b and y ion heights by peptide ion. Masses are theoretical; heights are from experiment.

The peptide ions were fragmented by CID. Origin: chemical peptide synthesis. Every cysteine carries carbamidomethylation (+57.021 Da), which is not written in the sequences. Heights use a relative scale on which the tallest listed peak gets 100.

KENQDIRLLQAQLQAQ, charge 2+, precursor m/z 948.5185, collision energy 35
346.172  3.2 y3
372.188  2.8 b3
459.256  6.2 y4
499.275  1.4 b8²⁺
500.246  2.0 b4
555.817  0.5 b9²⁺
587.315  6.5 y5
615.273  43.0 b5
619.846  3.5 b10²⁺
641.385  1.8 y11²⁺
655.365  4.3 b11²⁺
658.352  10.7 y6
719.394  15.5 b12²⁺
728.357  8.9 b6
762.928  1.3 y13²⁺
775.936  24.9 b13²⁺
786.410  8.4 y7
819.950  10.7 y14²⁺
839.965  81.2 b14²⁺
875.484  100.0 b15²⁺
884.458  25.0 b7
884.471  25.0 y15²⁺
899.495  6.6 y8
997.543  11.0 b8
1012.579  3.5 y9
1110.627  43.4 b9
1168.680  17.4 y10
1238.685  39.4 b10
1281.764  69.0 y11
1309.722  31.8 b11
1396.791  4.7 y12
1437.781  22.0 b12
1524.849  2.7 y13
1550.865  18.1 b13
1638.892  4.0 y14
1678.923  0.5 b14
1749.961  2.3 b15
1767.935  1.3 y15

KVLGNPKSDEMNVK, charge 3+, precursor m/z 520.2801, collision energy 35
147.113  0.3 y1
171.131  0.3 b3²⁺
228.171  2.0 b2
246.136  1.4 y4²⁺
246.181  1.4 y2
305.190  0.2 b6²⁺
341.255  2.0 b3
360.224  1.0 y3
368.171  0.8 y6²⁺
369.237  1.5 b7²⁺
398.276  1.0 b4
411.687  1.9 y7²⁺
412.753  2.2 b8²⁺
470.267  3.4 b9²⁺
475.734  1.6 y8²⁺
491.265  5.2 y4
512.319  8.8 b5
524.261  2.3 y9²⁺
534.788  1.3 b10²⁺
581.282  2.7 y10²⁺
600.308  2.5 b11²⁺
609.372  10.5 b6
609.793  10.5 y11²⁺
620.307  5.3 y5
657.330  7.0 b12²⁺
666.335  90.7 y12²⁺
706.864  9.1 b13²⁺
715.869  100.0 y13²⁺
735.334  3.5 y6
737.467  1.9 b7
822.366  16.4 y7
824.499  1.7 b8
939.526  0.3 b9
950.461  0.4 y8
1047.514  1.8 y9
1068.568  0.1 b10
1218.578  0.2 y11

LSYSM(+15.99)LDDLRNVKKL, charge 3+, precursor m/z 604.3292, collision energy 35
201.123  3.5 b2
244.184  0.4 y4²⁺
260.197  2.5 y2
301.205  0.4 y5²⁺
364.187  0.4 b3
379.256  0.8 y6²⁺
388.292  0.8 y3
435.798  22.9 y7²⁺
451.219  0.8 b4
487.360  0.6 y4
493.311  3.7 y8²⁺
550.825  3.6 y9²⁺
598.254  0.1 b5
607.367  0.6 y10²⁺
662.814  0.6 b11²⁺
680.884  6.3 y11²⁺
711.338  0.8 b6
712.348  1.2 b12²⁺
724.401  36.5 y12²⁺
757.504  0.6 y6
776.395  1.1 b13²⁺
805.932  100.0 y13²⁺
826.365  1.6 b7
840.443  6.4 b14²⁺
849.448  49.0 y14²⁺
870.588  1.4 y7
941.392  3.7 b8
985.615  0.7 y8
1054.476  0.1 b9
1100.642  0.1 y9
1210.577  0.1 b10
1213.726  0.1 y10
1324.620  0.1 b11
1423.689  0.3 b12

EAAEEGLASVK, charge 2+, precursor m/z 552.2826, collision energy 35
201.087  18.0 b2
246.181  7.7 y2
259.171  9.4 y5²⁺
272.124  2.3 b3
333.213  46.0 y3
352.203  0.3 y7²⁺
401.167  3.5 b4
404.250  49.3 y4
416.724  9.4 y8²⁺
452.243  21.0 y9²⁺
487.761  1.2 y10²⁺
517.334  9.4 y5
530.209  6.3 b5
574.356  100.0 y6
587.231  0.5 b6
700.315  3.1 b7
703.398  76.8 y7
771.352  7.5 b8
832.441  18.2 y8
858.384  1.5 b9
903.478  21.5 y9
957.452  1.0 b10
974.515  0.4 y10

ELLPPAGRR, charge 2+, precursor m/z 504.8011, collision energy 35
175.119  20.4 y1
230.143  4.0 y4²⁺
243.134  19.2 b2
278.669  16.5 y5²⁺
327.196  100.0 y6²⁺
331.220  2.8 y2
356.218  4.3 b3
383.738  28.1 y7²⁺
388.242  7.6 y3
440.280  41.4 y8²⁺
453.271  13.1 b4
459.279  17.4 y4
550.324  7.5 b5
556.331  27.0 y5
621.361  7.3 b6
653.384  38.5 y6
678.382  7.4 b7
766.468  9.1 y7
834.483  12.3 b8
879.552  11.2 y8

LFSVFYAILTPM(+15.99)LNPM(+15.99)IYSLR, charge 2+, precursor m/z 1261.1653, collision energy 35
375.235  1.9 y3
447.260  1.4 b4
538.298  5.2 y4
594.329  3.1 b5
635.320  2.0 y10²⁺
651.382  3.7 y5
734.370  3.3 y12²⁺
757.392  3.5 b6
798.418  8.4 y6
828.429  6.0 b7
847.454  6.0 y14²⁺
895.471  19.1 y7
941.513  14.8 b8
964.505  9.4 y16²⁺
1009.514  10.9 y8
1054.597  15.7 b9
1087.573  12.0 y18²⁺
1155.645  25.2 b10
1204.623  13.8 y20²⁺
1252.698  3.1 b11
1269.633  0.6 y10
1366.686  100.0 y11
1399.733  6.2 b12
1467.733  41.8 y12
1512.817  8.7 b13
1580.818  14.1 y13
1626.860  7.7 b14
1693.902  9.4 y14
1723.913  1.6 b15
1764.939  2.8 y15
1984.032  3.1 b17